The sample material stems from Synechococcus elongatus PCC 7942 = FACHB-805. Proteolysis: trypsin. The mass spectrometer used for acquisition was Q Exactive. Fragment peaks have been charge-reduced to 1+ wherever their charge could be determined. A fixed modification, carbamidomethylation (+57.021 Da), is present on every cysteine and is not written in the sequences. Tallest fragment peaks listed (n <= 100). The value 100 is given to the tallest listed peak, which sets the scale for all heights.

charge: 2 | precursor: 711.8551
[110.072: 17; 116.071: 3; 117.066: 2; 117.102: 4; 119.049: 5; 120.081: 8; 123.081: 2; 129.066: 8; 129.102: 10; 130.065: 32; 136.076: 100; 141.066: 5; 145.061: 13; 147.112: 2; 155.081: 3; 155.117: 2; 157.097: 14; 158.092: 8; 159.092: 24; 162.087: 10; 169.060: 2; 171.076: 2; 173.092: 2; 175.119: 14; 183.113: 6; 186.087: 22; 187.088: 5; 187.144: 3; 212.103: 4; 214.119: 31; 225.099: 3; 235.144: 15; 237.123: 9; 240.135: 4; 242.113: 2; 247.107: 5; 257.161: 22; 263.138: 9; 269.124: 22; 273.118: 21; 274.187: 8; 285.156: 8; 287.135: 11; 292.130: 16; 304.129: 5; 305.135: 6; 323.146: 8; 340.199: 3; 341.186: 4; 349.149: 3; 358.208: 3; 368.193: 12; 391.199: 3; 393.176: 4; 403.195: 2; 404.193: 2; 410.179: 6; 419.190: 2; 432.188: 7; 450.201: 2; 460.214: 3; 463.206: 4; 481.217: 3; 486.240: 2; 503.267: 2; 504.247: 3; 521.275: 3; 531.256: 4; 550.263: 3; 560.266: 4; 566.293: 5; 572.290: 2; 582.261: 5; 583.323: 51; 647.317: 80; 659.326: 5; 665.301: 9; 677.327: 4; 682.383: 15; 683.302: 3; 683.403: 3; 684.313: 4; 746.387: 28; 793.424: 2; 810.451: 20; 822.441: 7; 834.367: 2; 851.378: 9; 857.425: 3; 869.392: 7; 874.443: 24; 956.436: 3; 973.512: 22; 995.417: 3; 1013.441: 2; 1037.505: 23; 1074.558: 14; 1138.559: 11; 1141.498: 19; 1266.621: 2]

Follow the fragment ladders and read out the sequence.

A neutral mass of 1421.696 Da follows from the precursor at m/z 711.8551 with charge 2+.

The y ladder begins at 19.018 (water plus a proton) and is read from the C-terminus:
y1 175.119: +156.101 = R
y2 274.187: +99.068 = V
y4 550.263: +276.076 = a gap consistent with E + M(+15.99)
y5 647.317: +97.054 = P
y6 746.387: +99.070 = V
y7 874.443: +128.056 = Q
y8 1037.505: +163.062 = Y
y9 1138.559: +101.054 = T
y 1266.621: +128.062 = a gap consistent with Q, or A + G
Delta (MH+ - last y): 156.08 = a gap consistent with R, or G + V

b series | from N-terminus | start H+ (1.007):
b 157.097: +156.090 = a gap consistent with R, or G + V
b 214.119: +57.022 = G
b 285.156: +71.037 = A
b 677.327: +392.171 = residues left unassigned

From these steps alone: [156.090 Da]GATYQVP[276.076 Da]VR.

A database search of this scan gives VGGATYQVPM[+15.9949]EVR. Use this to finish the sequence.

Gap 156.090 -> VG (156.090)
Gap 276.076 -> M[+15.9949]E (276.078)
Calculated mass 1421.697 Da; observed 1421.696 Da.

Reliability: almost certain
Labelled peaks: 136.08 -> immonium Y, 647.32 -> y5, 583.32 -> y5-CH4SO, 214.12 -> b3, 746.39 -> y6, 874.44 -> y7, 1037.51 -> y8, 186.09 -> internal GGA, 973.51 -> y8-CH4SO, 257.16 -> y2-NH3, 810.45 -> y7-CH4SO, 292.13 -> internal YQ, 682.38 -> y6-CH4SO, 175.12 -> y1, 1074.56 -> y9-CH4SO, 157.10 -> b2, 368.19 -> b5-H2O, 1138.56 -> y9, 287.14 -> internal GGAT, 129.10 -> a2, 129.07 -> internal GA, 158.09 -> y1-NH3, 274.19 -> y2, 285.16 -> b4, 393.18 -> internal TYQ, 531.26 -> b6-H2O, 677.33 -> b7, 391.20 -> internal YQV, 550.26 -> y4, 857.43 -> y7-NH3, 155.08 -> internal AT-H2O, 1266.62 -> y11, 173.09 -> internal AT